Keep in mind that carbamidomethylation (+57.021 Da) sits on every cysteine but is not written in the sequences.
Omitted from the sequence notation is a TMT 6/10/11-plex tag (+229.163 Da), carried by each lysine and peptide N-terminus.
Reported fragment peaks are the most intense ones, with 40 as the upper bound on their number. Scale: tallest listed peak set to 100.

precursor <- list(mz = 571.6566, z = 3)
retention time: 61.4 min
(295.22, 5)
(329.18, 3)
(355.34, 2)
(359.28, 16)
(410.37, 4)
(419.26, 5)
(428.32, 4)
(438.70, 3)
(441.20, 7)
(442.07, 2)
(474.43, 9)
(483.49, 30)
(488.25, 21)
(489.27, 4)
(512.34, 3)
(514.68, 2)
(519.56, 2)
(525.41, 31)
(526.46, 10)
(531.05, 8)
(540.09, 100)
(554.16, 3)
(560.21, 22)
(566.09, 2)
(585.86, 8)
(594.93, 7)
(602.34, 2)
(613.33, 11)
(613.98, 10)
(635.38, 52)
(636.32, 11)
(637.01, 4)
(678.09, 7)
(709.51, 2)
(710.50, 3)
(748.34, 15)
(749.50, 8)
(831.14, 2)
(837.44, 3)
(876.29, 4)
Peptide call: VPVPSQQLFEPSR, probability 0.99
Monoisotopic mass: 1711.9460 Da
Share of listed intensity explained: 78%
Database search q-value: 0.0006
Order not shown by the fragments: V1-V3, P4-S5, P11-R13
Assignments: y3 (359.28), b6++ (419.26), y7++ (438.70), b7-H2O++ (474.43), b7++ (483.49), y4 (488.25), y4 isotope (489.27), b3 (525.41), b3 isotope (526.46), b8-H2O++ (531.05), b8++ (540.09), y10++ (594.93), b9++ (613.33), y5 (635.38), y5 isotope (636.32), b10++ (678.09), b5 (709.51), y6 (748.34), y6 isotope (749.50)

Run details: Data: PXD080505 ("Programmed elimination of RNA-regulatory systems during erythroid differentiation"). Species listed for the study: Homo sapiens and Mus musculus. Sample details: material: sorted blood reticulocytes; method: TMT multiplexed, SPS-MS3 with FAIMS; fraction: BPRP fraction 10. Digestion protease: trypsin. Precursors were fragmented using CID. Expect fragment mass errors of up to 0.5 m/z.